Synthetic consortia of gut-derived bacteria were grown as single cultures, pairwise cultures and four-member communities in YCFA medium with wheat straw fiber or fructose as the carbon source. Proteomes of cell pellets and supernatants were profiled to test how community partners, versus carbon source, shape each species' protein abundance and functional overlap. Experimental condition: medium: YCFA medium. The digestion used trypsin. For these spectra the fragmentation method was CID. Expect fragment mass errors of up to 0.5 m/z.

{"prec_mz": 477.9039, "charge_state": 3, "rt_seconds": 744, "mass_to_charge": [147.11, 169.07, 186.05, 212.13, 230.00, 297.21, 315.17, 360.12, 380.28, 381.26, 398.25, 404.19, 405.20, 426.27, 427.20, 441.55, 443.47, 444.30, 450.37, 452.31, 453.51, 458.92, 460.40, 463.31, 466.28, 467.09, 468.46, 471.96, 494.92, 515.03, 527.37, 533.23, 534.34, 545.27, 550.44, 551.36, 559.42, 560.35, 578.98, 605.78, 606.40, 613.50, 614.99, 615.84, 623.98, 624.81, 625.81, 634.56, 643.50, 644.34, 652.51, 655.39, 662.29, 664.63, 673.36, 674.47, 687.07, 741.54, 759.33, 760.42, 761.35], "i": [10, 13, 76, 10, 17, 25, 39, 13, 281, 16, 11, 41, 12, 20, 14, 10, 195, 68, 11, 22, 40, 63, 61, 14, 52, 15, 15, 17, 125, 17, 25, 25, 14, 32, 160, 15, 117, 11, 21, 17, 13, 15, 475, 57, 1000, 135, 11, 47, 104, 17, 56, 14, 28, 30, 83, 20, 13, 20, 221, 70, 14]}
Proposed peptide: GKEETKPEEAGEK
Posterior probability: 0.99
Modifications: none; Formula: C59H98N16O25; Calculated mass: 1430.6889 Da; Error: +0.7 ppm; Matched intensity: 69%; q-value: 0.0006; Protein match: Phosphoglycerate kinase (pgk, A0A1M6EF15); Taxon: Butyrivibrio fibrisolvens; Order not fixed by the main ion series: G1-K2, A10-G11
Annotation: 186.05: b2, 297.21: b3-H2O, 380.28: y7^2, 404.19: y4, 405.20: y4 isotope, 494.92: y9^2, 533.23: y5, 545.27: b5, 550.44: b10^2 or y10-H2O^2, 559.42: y10^2, 578.98: b11^2, 614.99: y11-H2O^2, 623.98: y11^2, 643.50: b12^2, 662.29: y6, 673.36: b6, 674.47: b6 isotope, 759.33: y7, 760.42: y7 isotope